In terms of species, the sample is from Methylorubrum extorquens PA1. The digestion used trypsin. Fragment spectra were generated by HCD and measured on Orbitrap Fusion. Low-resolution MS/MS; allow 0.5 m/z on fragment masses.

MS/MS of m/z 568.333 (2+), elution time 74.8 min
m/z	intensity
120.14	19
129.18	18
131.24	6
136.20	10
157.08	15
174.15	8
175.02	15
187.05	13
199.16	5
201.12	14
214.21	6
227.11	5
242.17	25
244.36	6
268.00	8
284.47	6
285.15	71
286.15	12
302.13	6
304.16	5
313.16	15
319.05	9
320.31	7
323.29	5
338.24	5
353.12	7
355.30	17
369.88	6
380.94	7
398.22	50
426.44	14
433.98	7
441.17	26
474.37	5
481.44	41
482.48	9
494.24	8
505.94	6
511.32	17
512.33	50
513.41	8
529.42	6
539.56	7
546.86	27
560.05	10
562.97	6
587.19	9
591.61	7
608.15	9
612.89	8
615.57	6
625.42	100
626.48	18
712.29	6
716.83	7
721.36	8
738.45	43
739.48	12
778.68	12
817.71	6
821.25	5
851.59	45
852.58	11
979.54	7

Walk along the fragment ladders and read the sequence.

With m/z 568.333 and charge 2+, the precursor has a neutral mass of 1134.651 Da.

We read the y series from the C-terminus, starting from water plus a proton (19.018):
y1 175.02: +156.00 = R
y2 304.16: +129.14 = E
y3 441.17: +137.01 = H
y4 512.33: +71.16 = A
y5 625.42: +113.09 = L/I
y6 738.45: +113.03 = L/I
y7 851.59: +113.14 = L/I
y8 979.54: +127.95 = K/Q
Last y -> MH+ (whole peptide): 156.12 = a gap, perhaps R, or G + V

b series | from N-terminus | start H+ (1.007):
b? 157.08: +156.07 = a gap, perhaps R, or G + V
b? 285.15: +128.07 = K/Q
b? 398.22: +113.07 = L/I
b? 511.32: +113.10 = L/I

Partial sequence: [156.07](K/Q)LLLAHER. L is written for L/I.

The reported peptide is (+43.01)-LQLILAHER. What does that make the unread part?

(+43.01)-L accounts for the 156.07 gap (calc. 156.090).
Whole peptide: calculated 1134.651 Da, measured 1134.651.

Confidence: fairly high
Fragment assignments:
* 175.02 = y1
* 304.16 = y2
* 441.17 = y3
* 512.33 = y4
* 625.42 = y5
* 313.16 = y5^2
* 738.45 = y6
* 369.88 = y6^2
* 851.59 = y7
* 426.44 = y7^2
* 979.54 = y8
* 157.08 = b1
* 285.15 = b2
* 398.22 = b3
* 511.32 = b4
* 721.36 = y6-NH3
* 268.00 = b2-NH3
* 129.18 = a1
* 481.44 = b8^2 or y8-H2O^2
* 513.41 = y4 iso1
* 626.48 = y5 iso1
* 739.48 = y6 iso1
* 852.58 = y7 iso1